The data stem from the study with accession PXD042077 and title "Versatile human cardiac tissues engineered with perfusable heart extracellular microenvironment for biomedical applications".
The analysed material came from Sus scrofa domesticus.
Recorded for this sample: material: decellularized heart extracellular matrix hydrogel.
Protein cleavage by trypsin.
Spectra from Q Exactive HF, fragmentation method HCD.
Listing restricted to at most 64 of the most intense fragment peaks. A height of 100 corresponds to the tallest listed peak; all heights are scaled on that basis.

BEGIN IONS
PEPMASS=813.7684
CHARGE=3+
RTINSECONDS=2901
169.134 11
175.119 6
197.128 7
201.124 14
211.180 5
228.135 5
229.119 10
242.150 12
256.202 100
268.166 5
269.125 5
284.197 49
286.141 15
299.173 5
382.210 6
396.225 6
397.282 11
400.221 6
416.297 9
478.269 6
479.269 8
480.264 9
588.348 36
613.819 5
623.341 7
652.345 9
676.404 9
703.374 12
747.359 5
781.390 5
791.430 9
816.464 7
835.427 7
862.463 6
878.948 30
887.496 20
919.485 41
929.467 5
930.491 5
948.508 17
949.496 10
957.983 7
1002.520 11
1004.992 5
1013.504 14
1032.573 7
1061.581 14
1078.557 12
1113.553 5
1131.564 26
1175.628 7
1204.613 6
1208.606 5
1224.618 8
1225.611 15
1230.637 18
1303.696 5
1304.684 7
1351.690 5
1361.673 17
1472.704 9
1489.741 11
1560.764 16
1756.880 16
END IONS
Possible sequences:
  (cam)-ILLQGTPVAQMVEDAIDGDRLK (0.65)
  anything else (0.35)
Matched peaks:
416.297  y3 +RLK
588.348  y5 +GD
703.374  y6 +D
816.464  y7 +I
887.496  y8 +A
1002.520  y9 +D
1131.564  y10 +E
1230.637  y11 +V
1361.673  y12 +M
1489.741  y13 +Q
1560.764  y14 +A
1756.880  y16 +PV
878.948  y16++
929.467  y17++ +T
957.983  y18++ +G
1078.557  y20++ +LQ
284.197  b2 +(cam)-IL
397.282  b3 +L
400.221  y7-NH3++
1113.553  y10-H2O
1472.704  y13-NH3
1013.504  y19-NH3++
256.202  a2
169.134  PV-CO internal
197.128  PV internal
201.124  VE-CO internal
229.119  VE internal
242.150  LQ internal
268.166  PVA internal
286.141  IDG internal
299.173  LQG internal
396.225  PVAQ internal